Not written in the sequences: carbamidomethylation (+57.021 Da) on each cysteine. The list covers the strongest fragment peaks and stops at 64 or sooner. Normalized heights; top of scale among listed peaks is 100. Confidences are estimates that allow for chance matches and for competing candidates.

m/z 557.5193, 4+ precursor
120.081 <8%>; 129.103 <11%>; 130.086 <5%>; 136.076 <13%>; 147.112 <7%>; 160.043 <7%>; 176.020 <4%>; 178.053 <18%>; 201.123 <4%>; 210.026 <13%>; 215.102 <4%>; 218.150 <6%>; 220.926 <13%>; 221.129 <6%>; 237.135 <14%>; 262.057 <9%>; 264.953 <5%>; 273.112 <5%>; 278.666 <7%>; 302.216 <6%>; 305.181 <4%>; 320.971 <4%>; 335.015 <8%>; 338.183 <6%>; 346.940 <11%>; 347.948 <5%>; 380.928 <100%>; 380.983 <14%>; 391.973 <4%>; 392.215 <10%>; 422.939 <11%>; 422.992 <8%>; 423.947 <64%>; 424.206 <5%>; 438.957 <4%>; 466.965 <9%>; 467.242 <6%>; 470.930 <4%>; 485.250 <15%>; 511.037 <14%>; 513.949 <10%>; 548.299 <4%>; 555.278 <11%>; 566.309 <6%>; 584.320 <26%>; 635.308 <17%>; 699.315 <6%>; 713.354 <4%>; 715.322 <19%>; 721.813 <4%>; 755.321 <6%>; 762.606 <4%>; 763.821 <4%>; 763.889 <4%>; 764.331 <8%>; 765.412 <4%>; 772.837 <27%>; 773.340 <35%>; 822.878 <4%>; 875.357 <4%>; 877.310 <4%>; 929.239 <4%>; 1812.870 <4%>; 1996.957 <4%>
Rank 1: VHTFVVDCSNREDIYSSAK (0.99)
Calculated mass: 2226.0375 Da
Matched intensity: 36%
From protein: Estradiol 17-beta-dehydrogenase 11 (HSD17B11, Q8NBQ5)
Protein positions: 87-105
Matched peaks:
mz,ion
120.081,imm F
129.103,y(1)-H2O
130.086,y(1)-NH3
136.076,imm Y
147.112,y(1)
201.123,y(2)-NH3
218.150,y(2)
237.135,b(2)
305.181,y(3)
338.183,b(3)
392.215,y(4)
467.242,b(4)-H2O
485.250,b(4)
555.278,y(5)
566.309,b(5)-H2O
584.320,b(5)
635.308,y(11)++
715.322,y(12)++
772.837,y(13)++
773.340,y(13)++ iso1

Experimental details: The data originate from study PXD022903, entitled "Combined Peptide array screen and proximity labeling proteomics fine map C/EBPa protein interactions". The sample originates from Homo sapiens. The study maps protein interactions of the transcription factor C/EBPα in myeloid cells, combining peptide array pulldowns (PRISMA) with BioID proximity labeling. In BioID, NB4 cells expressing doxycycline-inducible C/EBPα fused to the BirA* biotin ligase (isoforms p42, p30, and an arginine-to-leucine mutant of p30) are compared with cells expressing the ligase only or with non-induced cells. The sample: strain: NB4; material: cells; extract: neutravidin pulldown of biotinylated proteins; method: BioID, label-free DDA, Q Exactive HF-X. The proteins underwent trypsin digestion. MS2 fragmentation method: HCD.